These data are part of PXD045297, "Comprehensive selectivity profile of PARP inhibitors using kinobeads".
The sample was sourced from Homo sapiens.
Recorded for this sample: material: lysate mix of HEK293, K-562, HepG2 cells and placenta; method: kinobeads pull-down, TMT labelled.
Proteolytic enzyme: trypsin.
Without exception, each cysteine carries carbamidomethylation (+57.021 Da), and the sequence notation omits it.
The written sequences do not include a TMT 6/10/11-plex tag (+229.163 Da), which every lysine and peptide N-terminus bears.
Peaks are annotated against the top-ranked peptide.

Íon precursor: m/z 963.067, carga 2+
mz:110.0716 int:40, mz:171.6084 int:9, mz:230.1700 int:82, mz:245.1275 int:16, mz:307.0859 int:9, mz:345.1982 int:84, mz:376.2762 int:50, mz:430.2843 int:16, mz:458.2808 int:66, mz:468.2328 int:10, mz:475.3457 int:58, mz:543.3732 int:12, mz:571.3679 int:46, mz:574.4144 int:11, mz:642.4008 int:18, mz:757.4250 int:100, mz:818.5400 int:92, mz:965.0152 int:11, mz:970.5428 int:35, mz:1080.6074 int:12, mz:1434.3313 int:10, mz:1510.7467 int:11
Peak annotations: {"immonium H": 110.0716, "intact tag": 230.1700, "internal PF": 245.1275, "b1": 345.1982, "y1": 376.2762, "a2": 430.2843, "b2": 458.2808, "y2": 475.3457, "a3": 543.3732, "b3": 571.3679, "y3": 574.4144, "b4": 642.4008, "b5": 757.4250, "y5": 818.5400, "b7": 970.5428}
Proposed peptide: DILADVNHPFVVK (very strong)
Monoisotopic mass: 1924.1188 Da
Intensity explained: 91%
Bond coverage: 10 of 12
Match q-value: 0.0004
Neutral mass: 1924.119 Da
Order not fixed by the main ion series: V6-N7, P9-F10